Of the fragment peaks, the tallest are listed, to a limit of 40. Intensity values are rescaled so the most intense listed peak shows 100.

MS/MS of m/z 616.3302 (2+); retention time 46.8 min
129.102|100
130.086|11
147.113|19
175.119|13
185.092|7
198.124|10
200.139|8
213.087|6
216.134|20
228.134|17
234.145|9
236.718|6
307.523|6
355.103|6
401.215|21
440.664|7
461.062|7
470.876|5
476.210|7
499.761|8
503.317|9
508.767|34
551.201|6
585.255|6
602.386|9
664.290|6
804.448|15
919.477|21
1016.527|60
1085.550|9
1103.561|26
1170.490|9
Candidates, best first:
- KSPDSDVAATLK 0.99
Modifications: none
Monoisotopic mass: 1230.6456 Da
Mass error: +0.2 ppm
Explained intensity: 73%
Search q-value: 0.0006
Protein: Eukaryotic translation initiation factor 5B (EIF5B, O60841)
Observed mass: 1230.646 Da
Residues the ladder does not order: S5-D6, A8-L11
Ion assignments: 129.10 = y1-18; 1016.53 = y10; 508.77 = y10^2; 1103.56 = y11; 919.48 = y9; 216.13 = b2; 147.11 = y1; 804.45 = y8; 130.09 = y1-17; 198.12 = b2-18; 503.32 = y5; 602.39 = y6; 1085.55 = b11; 499.76 = y10-18^2; 185.09 = internal SP; 213.09 = internal PD; 585.26 = internal PDSDVA

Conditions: Sample origin: Homo sapiens. Sample details: strain: MDA-MB-231; material: cell lysate; extract: RNA pull-down with biotinylated antisense probe, on-bead tryptic digest. Enzyme used for proteolysis: trypsin. For these measurements the instrument was Orbitrap Exploris 480 and fragmentation was done by HCD.